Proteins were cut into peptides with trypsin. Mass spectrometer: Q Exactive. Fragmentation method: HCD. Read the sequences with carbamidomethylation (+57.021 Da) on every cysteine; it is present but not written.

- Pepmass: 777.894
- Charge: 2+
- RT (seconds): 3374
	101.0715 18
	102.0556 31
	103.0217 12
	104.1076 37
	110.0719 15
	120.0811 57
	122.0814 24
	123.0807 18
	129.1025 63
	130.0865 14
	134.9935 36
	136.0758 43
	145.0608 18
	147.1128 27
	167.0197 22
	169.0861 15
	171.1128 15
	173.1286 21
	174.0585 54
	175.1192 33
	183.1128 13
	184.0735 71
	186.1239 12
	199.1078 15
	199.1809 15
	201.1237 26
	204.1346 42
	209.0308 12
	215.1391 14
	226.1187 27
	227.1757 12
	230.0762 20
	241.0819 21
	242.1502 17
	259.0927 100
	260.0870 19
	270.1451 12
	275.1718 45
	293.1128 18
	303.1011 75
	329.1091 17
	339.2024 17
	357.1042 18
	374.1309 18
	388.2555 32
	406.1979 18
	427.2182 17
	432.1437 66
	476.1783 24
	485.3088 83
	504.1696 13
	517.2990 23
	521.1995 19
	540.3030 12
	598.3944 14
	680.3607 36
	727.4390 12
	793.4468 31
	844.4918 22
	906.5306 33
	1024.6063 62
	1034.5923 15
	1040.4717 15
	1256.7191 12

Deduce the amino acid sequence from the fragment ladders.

Given a precursor m/z of 777.894 and a charge of 2+, the neutral mass equals 1553.773 Da.

We read the y series from the C-terminus, starting from water plus a proton (19.018):
y1 147.1128: +128.0950 = K
y2 204.1346: +57.0218 = G
y3 275.1718: +71.0372 = A
y4 388.2555: +113.0837 = L/I
y5 517.2990: +129.0435 = E
y6 680.3607: +163.0617 = Y
y7 793.4468: +113.0861 = L/I
y8 906.5306: +113.0838 = L/I
y9 1034.5923: +128.0617 = Q
Gap between the last y ion and the whole peptide (MH+): 520.19 = a gap (residues unknown)

Reading from the N-terminal end, the b series starts at a proton (1.007):
b2 145.0608: +144.0535 = tentatively G + S, order unknown
b3 260.0870: +115.0262 = D
b4 374.1309: +114.0439 = N
b5 521.1995: +147.0686 = F

Combined: <144.0535>DNFQLLYELAGK. These steps give only the mass of each gap. L stands for leucine or isoleucine, which have the same mass.

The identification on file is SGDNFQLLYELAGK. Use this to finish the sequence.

The gap of 144.0535 is SG, calculated 144.053.
Its calculated mass is 1553.773 Da, and the precursor gives 1553.773.

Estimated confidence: 0.99
Peak annotations:
147.1128: y1
204.1346: y2
275.1718: y3
388.2555: y4
517.2990: y5
680.3607: y6
793.4468: y7
906.5306: y8
1034.5923: y9
145.0608: b2
260.0870: b3
374.1309: b4
521.1995: b5
129.1025: y1-H2O
130.0865: y1-NH3
186.1239: y2-H2O
357.1042: b4-NH3
504.1696: b5-NH3
242.1502: int. LAG
406.1979: int. LYE
101.0715: Q immonium
102.0556: E immonium
120.0811: F immonium
136.0758: Y immonium